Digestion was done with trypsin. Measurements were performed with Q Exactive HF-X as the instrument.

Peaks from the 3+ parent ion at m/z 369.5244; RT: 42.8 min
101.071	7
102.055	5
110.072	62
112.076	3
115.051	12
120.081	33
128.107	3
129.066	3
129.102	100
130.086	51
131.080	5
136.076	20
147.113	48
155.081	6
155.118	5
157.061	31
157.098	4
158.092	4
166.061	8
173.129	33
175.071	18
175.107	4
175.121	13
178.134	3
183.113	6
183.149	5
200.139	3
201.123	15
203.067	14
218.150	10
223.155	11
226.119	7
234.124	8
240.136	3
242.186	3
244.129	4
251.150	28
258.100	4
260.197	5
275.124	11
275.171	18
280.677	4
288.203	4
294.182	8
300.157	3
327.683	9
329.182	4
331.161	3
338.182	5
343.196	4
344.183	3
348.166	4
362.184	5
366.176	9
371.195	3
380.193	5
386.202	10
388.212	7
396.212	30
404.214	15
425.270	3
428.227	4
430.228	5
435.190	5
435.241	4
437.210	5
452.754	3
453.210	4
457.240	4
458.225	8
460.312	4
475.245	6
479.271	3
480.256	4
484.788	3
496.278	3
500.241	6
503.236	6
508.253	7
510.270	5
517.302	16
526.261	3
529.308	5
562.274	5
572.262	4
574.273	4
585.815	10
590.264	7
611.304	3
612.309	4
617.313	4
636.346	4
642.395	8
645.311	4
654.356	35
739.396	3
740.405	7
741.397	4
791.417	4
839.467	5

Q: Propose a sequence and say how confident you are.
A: SDLHHLEGAK (confidence 0.99)

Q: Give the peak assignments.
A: 147.113 (y1), 218.150 (y2), 275.171 (y3), 404.214 (y4), 517.302 (y5), 654.356 (y6), 327.683 (y6 2+), 791.417 (y7), 396.212 (y7 2+), 452.754 (y8 2+), 510.270 (y9 2+), 203.067 (b2), 453.210 (b4), 590.264 (b5), 129.102 (y1-H2O), 130.086 (y1-NH3), 200.139 (y2-H2O), 201.123 (y2-NH3), 386.202 (y4-H2O), 636.346 (y6-H2O), 572.262 (b5-H2O), 175.071 (a2), 562.274 (a5), 300.157 (int. LEG), 362.184 (int. HLE-H2O), 366.176 (int. DLH), 371.195 (int. LEGA), 380.193 (int. HLE), 388.212 (int. LHH), 503.236 (int. DLHH), 102.055 (imm. E), 110.072 (imm. H)

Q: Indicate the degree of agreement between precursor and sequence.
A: Expected m/z 369.5245; deviation -0.2 ppm.

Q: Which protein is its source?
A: EF-hand domain-containing protein (DPMN_065614, A0A9D3YXI5, Dreissena polymorpha), residues 38 to 47.

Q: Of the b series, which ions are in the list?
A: b2, b4 and b5.

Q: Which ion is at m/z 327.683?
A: You are looking at y6 2+ at m/z 327.683, which corresponds to the last 6 residues (HLEGAK), charge 2+.